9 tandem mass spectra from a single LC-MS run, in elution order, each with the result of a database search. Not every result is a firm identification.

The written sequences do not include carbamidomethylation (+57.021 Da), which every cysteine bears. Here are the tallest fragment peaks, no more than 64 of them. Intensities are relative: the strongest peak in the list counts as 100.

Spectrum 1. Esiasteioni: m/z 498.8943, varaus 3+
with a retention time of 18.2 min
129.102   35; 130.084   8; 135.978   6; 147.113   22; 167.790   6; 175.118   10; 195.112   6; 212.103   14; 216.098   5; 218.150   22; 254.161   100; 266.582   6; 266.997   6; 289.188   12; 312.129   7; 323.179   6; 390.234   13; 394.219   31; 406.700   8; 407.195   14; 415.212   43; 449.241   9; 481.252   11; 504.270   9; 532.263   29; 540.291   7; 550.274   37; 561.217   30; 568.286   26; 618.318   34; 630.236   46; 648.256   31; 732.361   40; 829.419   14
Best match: RPS[Phospho]ASSPNNNTAAK
Estimated confidence: 0.98
Chemical formula: C56H96N21O25P; Bond coverage: 9 of 13; Observed mass: 1493.661 Da; Order not shown by the fragments: R1-P2, S3-S6
Matched peaks: 147.11: y1, 218.15: y2, 289.19: y3, 390.23: y4, 504.27: y5, 618.32: y6, 732.36: y7, 829.42: y8, 415.21: y8(2+), 254.16: b2, 129.10: y1-H2O, 130.08: y1-NH3, 406.70: y8-NH3(2+), 323.18: b3-H3PO4, 394.22: b4-H3PO4, 481.25: b5-H3PO4, 561.22: b5-H2O, 568.29: b6-H3PO4, 648.26: b6-H2O, 212.10: int. PN, 216.10: int. NT

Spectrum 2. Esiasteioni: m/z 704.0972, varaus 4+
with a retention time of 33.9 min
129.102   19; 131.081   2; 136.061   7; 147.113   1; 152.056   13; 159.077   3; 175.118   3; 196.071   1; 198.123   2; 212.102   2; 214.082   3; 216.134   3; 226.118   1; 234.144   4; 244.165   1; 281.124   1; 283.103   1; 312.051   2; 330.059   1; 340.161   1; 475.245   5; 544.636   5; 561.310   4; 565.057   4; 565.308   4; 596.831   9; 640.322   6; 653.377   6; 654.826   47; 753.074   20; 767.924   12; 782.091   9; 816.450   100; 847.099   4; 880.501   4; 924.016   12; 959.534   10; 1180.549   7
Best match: ASSGSS[Phospho]PNQASKPGATLASQPRPPVQGR
Estimated confidence: 0.55
Alternative assignments: ASSGS[Phospho]SPNQASKPGATLASQPRPPVQGR (0.15); ASS[Phospho]GSSPNQASKPGATLASQPRPPVQGR (0.15)
The peaks do not settle the modification site.
Observed mass: 2812.360 Da
Matched peaks for the leading candidate: 175.12: y1, 653.38: y6, 561.31: y10(2+), 596.83: y11(2+), 767.92: y15(2+), 816.45: y16(2+), 544.64: y16(3+), 880.50: y17(2+), 924.02: y18(2+), 959.53: y19(2+), 753.07: y22(3+), 159.08: b2, 131.08: a2, 198.12: int. QP-CO, 212.10: int. PN, 216.13: int. SK, 226.12: int. QP, 340.16: int. PNQ

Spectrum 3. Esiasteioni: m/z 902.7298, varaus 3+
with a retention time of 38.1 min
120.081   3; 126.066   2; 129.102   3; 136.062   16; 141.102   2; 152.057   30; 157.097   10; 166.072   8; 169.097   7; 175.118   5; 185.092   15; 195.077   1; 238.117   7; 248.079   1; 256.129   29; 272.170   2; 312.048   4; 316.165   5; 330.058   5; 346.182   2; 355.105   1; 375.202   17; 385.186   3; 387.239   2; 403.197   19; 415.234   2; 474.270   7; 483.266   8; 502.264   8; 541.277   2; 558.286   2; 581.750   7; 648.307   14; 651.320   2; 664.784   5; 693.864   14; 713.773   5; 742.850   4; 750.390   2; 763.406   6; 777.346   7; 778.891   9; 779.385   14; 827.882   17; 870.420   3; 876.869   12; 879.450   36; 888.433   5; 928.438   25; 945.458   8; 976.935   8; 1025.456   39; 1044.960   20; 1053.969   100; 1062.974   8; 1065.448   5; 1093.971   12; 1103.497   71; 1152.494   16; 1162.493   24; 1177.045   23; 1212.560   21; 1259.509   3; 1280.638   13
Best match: SPAFVGPGRPGEQPS[Phospho]PCQEGSQGGSR
Estimated confidence: 0.90
Chemical formula: C108H169N36O42PS; Bond coverage: 10 of 25; Observed mass: 2705.168 Da; Order not shown by the fragments: S1-P2, G6-Q13, P14-S15, C17-Q18, G20-S25
Matched peaks: 175.12: y1, 648.31: y7, 777.35: y8, 1065.45: y10, 1162.49: y11, 581.75: y11(2+), 713.77: y13(2+), 1152.49: y22(2+), 185.09: b2, 256.13: b3, 403.20: b4, 502.26: b5, 1280.64: b13, 664.78: y13-H3PO4(2+), 976.94: y19-H3PO4(2+), 1025.46: y20-H3PO4(2+), 1053.97: y21-H3PO4(2+), 1103.50: y22-H3PO4(2+), 1177.05: y23-H3PO4(2+), 1212.56: y24-H3PO4(2+), 238.12: b3-H2O, 385.19: b4-H2O, 541.28: b6-H2O, 157.10: a2, 375.20: a4, 474.27: a5, 141.10: int. PA-CO, 169.10: int. PA, 316.17: int. PAF, 415.23: int. PAFV, 120.08: Imm-F

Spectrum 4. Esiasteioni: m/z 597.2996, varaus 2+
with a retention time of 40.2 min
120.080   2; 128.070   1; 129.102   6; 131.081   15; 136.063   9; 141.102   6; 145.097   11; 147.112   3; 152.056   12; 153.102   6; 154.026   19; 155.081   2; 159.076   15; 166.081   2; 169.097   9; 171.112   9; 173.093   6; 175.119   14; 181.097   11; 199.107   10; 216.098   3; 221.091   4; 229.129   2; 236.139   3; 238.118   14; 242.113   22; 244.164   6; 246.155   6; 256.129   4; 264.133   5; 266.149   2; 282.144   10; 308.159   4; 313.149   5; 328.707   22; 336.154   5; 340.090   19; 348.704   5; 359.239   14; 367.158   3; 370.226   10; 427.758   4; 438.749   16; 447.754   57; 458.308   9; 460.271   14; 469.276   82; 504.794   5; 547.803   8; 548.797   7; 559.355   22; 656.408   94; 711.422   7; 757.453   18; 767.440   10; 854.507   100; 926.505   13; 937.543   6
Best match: SAT[Phospho]PTPTVIAR
Estimated confidence: 0.99
Chemical formula: C48H85N14O19P; Bond coverage: 9 of 10; Observed mass: 1192.585 Da; Order not shown by the fragments: S1-A2
Matched peaks: 175.12: y1, 246.16: y2, 359.24: y3, 458.31: y4, 559.36: y5, 656.41: y6, 328.71: y6(2+), 757.45: y7, 854.51: y8, 427.76: y8(2+), 159.08: b2, 340.09: b3, 229.13: y2-NH3, 370.23: y7-H2O(2+), 937.54: y9-H3PO4, 469.28: y9-H3PO4(2+), 504.79: y10-H3PO4(2+), 242.11: b3-H3PO4, 131.08: a2, 171.11: int. PT-CO, 181.10: int. PT-H2O, 199.11: int. PT

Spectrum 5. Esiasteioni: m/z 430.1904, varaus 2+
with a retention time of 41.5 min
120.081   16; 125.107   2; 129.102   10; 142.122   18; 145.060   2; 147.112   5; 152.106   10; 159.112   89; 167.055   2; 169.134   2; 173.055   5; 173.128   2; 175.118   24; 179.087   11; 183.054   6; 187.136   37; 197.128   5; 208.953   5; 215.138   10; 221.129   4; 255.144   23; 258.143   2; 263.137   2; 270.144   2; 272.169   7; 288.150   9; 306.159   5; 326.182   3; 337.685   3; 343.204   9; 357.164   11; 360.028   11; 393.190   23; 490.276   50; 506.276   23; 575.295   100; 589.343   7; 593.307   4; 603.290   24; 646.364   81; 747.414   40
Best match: SVS[Phospho]LSMR
Estimated confidence: 0.95
Chemical formula: C31H59N10O14PS; Bond coverage: 4 of 6; Observed mass: 858.366 Da; Order not shown by the fragments: S1-S3
Matched peaks: 175.12: y1, 306.16: y2, 393.19: y3, 506.28: y4, 575.30: y5-H3PO4, 288.15: y5-H3PO4(2+), 337.69: y6-H3PO4(2+), 159.11: a2

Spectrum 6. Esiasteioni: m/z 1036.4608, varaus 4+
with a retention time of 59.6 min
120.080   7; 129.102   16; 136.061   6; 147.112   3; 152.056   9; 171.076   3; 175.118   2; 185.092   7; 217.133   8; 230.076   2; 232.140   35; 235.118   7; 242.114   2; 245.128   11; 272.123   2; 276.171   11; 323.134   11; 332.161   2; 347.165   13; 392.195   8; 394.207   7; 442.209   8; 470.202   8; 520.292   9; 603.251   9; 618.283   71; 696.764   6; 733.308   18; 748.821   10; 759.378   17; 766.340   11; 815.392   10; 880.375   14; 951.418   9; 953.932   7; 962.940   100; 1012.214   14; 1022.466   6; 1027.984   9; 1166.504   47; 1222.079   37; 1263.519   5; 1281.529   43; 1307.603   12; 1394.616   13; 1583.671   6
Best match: no reliable match
Observed mass: 4141.814 Da

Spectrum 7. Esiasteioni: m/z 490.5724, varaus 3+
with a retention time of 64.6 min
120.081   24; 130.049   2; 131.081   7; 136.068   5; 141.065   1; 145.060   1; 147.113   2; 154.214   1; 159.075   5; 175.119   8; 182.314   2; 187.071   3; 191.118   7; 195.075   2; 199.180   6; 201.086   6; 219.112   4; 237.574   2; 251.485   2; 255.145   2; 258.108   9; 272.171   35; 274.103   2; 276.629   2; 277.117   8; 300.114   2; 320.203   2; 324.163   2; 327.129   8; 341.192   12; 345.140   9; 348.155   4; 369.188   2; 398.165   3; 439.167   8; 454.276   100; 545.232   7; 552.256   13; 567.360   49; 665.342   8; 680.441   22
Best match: unidentified
Observed mass: 1468.695 Da

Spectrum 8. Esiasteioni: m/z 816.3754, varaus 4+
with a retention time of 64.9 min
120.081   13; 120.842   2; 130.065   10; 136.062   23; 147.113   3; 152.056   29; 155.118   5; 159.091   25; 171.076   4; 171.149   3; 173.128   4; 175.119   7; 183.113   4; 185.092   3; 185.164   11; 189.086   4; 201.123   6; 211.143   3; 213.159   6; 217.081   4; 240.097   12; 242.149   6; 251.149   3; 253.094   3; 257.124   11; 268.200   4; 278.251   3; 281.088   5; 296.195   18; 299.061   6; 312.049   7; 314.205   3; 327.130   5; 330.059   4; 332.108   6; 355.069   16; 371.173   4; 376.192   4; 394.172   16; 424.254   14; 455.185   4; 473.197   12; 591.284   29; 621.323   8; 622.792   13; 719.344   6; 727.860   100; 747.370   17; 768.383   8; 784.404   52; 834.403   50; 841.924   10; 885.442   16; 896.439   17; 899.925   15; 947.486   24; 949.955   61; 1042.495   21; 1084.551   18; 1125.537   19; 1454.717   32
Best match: S[Phospho]LLQSEQQPSWTDDLPLCHLSGVGSASNR
Estimated confidence: 0.95
Chemical formula: C134H213N40O51PS; Bond coverage: 14 of 28; Observed mass: 3261.472 Da; Order not shown by the fragments: S1-L2, Q4-W11, T12-D13, P16-L17, G22-V23, G24-A26, S27-N28
Matched peaks: 175.12: y1, 376.19: y3, 591.28: y6, 747.37: y8, 834.40: y9, 947.49: y10, 1084.55: y11, 622.79: y12(2+), 1454.72: y14, 727.86: y14(2+), 784.40: y15(2+), 841.92: y16(2+), 949.96: y18(2+), 281.09: b2, 394.17: b3, 719.34: y14-NH3(2+), 183.11: b2-H3PO4, 296.20: b3-H3PO4, 424.25: b4-H3PO4, 768.38: b7-H3PO4, 896.44: b8-H3PO4, 253.09: a2, 173.13: int. LS-CO, 185.09: int. PS, 189.09: int. SE-CO, 201.12: int. LS, 211.14: int. LP, 217.08: int. SE, 242.15: int. LQ, 251.15: int. HL, 257.12: int. QQ, 332.11: int. TDD, 371.17: int. PSW, 473.20: int. QSEQ, 159.09: Imm-W

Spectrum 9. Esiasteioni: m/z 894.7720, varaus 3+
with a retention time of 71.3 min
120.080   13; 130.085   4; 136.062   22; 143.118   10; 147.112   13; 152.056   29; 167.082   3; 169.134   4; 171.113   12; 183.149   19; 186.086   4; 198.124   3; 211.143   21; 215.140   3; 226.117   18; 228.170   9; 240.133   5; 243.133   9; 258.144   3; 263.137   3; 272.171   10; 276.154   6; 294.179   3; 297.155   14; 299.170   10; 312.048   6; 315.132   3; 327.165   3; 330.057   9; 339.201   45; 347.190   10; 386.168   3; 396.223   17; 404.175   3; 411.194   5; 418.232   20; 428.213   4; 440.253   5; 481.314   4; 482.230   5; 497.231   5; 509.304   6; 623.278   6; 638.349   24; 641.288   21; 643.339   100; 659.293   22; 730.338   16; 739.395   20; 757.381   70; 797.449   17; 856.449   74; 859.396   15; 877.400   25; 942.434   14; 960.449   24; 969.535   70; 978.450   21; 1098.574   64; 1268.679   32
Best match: SSGTASS[Phospho]VAFTPLQGLEIVNPQAAEK
Estimated confidence: 0.45
Alternative assignments: SSGTAS[Phospho]SVAFTPLQGLEIVNPQAAEK (0.40); S[Phospho]SGTASSVAFTPLQGLEIVNPQAAEK (0.05)
The peaks do not settle the modification site.
Observed mass: 2681.294 Da
Matched peaks for the leading candidate: 147.11: y1, 276.15: y2, 347.19: y3, 418.23: y4, 643.34: y6, 757.38: y7, 856.45: y8, 969.54: y9, 1098.57: y10, 1268.68: y12, 404.18: b5, 130.09: y1-NH3, 258.14: y2-H2O, 315.13: b4-H2O, 386.17: b5-H2O, 659.29: b8-H3PO4, 730.34: b9-H3PO4, 877.40: b10-H3PO4, 978.45: b11-H3PO4, 143.12: int. VA-CO, 171.11: int. VA, 183.15: int. PL-CO, 186.09: int. QG, 198.12: int. PQ-CO, 211.14: int. PL, 215.14: int. LE-CO, 226.12: int. PQ, 243.13: int. LE, 297.16: int. PQA, 299.17: int. LQG, 339.20: int. PLQ, 396.22: int. PLQG, 411.19: int. NPQA, 428.21: int. QGLE, 497.23: int. PQAAE, 509.30: int. PLQGL, 638.35: int. PLQGLE, 120.08: Imm-F

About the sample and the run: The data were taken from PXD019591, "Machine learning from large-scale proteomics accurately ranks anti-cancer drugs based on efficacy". Species: Homo sapiens. Recorded for this sample: material: cancer cell line. Enzymatic digestion was performed using trypsin. Which instrument? Q Exactive Plus.